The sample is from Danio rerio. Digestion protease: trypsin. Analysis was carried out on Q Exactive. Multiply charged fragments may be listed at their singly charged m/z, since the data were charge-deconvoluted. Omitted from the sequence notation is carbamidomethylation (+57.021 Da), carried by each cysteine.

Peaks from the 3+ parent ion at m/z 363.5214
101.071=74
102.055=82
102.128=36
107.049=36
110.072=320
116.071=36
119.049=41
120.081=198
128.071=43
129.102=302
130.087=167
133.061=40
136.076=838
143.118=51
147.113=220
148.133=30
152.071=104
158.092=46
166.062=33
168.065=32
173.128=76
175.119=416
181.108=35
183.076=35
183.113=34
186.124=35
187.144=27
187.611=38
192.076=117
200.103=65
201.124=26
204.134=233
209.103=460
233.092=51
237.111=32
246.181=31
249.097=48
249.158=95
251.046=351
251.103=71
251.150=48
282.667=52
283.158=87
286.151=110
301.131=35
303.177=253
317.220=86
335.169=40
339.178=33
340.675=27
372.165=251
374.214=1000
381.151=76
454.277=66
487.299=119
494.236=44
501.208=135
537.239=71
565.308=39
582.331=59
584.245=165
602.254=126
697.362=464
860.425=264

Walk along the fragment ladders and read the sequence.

Precursor neutral mass is 1087.542 Da (m/z 363.5214, charge state 3+).

y ladder from the C-terminus, baseline water + proton = 19.018:
y1 175.119: +156.101 = R
y2 303.177: +128.058 = Q
y3 374.214: +71.037 = A
y4 487.299: +113.085 = L/I
What is left from the last y ion to MH+: 601.25 = residues left unassigned

b series, N-terminal residue first, counted from a proton (1.007):
b2 209.103: +208.096 = possibly A + H
b3 372.165: +163.062 = Y
b4 501.208: +129.043 = E
b5 602.254: +101.046 = T

These steps get as far as {208.096}YETLAQR, leaving the gaps open. Any L could be I.

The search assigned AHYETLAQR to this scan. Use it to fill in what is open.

The gap of 208.096 is AH, calculated 208.096.
Whole peptide: calculated 1087.541 Da, measured 1087.542.

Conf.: high, 99%
Peak assignments: {"374.214": "y3", "136.076": "immonium Y", "209.103": "b2", "175.119": "y1", "110.072": "immonium H", "303.177": "y2", "372.165": "b3", "584.245": "b5-18", "501.208": "b4", "602.254": "b5", "487.299": "y4", "286.151": "y2-17", "102.055": "immonium E", "101.071": "immonium Q", "200.103": "AQ internal", "158.092": "y1-17", "187.611": "y3^2", "301.131": "HY internal", "181.108": "a2"}